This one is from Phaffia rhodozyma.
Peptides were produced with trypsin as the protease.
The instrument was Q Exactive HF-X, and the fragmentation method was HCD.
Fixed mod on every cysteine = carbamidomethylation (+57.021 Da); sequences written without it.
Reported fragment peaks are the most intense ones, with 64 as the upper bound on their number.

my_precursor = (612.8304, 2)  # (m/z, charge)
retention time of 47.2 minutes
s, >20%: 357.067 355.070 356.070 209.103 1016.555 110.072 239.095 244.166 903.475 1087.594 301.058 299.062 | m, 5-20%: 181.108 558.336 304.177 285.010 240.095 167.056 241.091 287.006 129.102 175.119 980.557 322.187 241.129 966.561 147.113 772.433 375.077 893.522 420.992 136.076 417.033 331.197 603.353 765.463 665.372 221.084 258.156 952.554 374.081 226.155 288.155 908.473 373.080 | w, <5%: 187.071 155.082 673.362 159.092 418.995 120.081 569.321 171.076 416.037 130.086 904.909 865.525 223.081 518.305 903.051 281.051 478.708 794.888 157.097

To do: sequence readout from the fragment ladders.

Precursor record: m/z 612.8304 | charge 2+ | neutral mass 1223.646 Da.

From a start of water plus a proton (19.018), the y ions read from the C-terminal end:
y1 175.119: +156.101 = R
y ion 558.336: +383.217 = a stretch that the mass alone does not identify
y ion 673.362: +115.026 = D
y ion 772.433: +99.071 = V
y ion 903.475: +131.042 = M
y ion 1016.555: +113.080 = L/I
y ion 1087.594: +71.039 = A
The last y ion falls 137.06 short of MH+, which corresponds to H

Reading from the N-terminal end, the b series starts at a proton (1.007):
b2 209.103: +208.096 = maybe A + H; order not shown
b3 322.187: +113.084 = L/I

These singly charged ions give only part of the sequence: HALMVD<383.217>R. Any L could be I.

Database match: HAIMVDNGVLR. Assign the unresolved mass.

The gap of 383.217 is NGVL, calculated 383.217.
The whole peptide comes to 1223.644 Da, against 1223.646 measured.

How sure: 99%
Peak identities: 175.119 is y1 +R | 558.336 is y5 | 673.362 is y6 +D | 772.433 is y7 +V | 903.475 is y8 +M | 1016.555 is y9 +I | 1087.594 is y10 +A | 209.103 is b2 +HA | 322.187 is b3 +I | 304.177 is b3-H2O | 181.108 is a2 | 110.072 is immonium H